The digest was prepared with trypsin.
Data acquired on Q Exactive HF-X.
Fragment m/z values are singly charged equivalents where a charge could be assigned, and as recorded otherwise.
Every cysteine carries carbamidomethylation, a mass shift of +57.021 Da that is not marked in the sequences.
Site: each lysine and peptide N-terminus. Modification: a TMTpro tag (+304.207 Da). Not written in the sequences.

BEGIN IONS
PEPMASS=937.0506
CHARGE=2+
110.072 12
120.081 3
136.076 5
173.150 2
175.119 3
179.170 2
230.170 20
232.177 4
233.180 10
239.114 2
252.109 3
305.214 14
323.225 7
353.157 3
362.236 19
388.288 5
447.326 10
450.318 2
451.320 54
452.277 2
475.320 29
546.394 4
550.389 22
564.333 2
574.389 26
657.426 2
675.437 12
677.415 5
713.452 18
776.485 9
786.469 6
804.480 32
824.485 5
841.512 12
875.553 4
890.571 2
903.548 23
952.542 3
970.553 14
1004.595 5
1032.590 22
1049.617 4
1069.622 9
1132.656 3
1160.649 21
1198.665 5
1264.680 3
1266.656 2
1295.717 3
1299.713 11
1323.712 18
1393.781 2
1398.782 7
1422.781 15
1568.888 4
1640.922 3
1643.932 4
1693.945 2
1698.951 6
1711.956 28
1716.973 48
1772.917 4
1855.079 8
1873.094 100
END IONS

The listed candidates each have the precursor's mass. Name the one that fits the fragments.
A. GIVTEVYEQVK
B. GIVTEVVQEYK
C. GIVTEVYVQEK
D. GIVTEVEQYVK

D, GIVTEVEQYVK. Tally of matched b and y ions: 15 for A, 13 for B, 13 for C and 19 for D.

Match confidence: very high
Peaks accounted for: immonium Y = 136.076, cleaved tag = 305.214, b1 = 362.236, a2 = 447.326, y1 = 451.320, b2 = 475.320, a3 = 546.394, y2 = 550.389, b3 = 574.389, b4-H2O = 657.426, b4 = 675.437, y3 = 713.452, a5 = 776.485, b5-H2O = 786.469, b5 = 804.480, y4-NH3 = 824.485, y4 = 841.512, a6 = 875.553, b6 = 903.548, y5-H2O = 952.542, y5 = 970.553, a7 = 1004.595, b7 = 1032.590, y6 = 1069.622, a8 = 1132.656, b8 = 1160.649, y7 = 1198.665, a9 = 1295.717, y8 = 1299.713, b9 = 1323.712, y9 = 1398.782, b10 = 1422.781, prec = 1873.094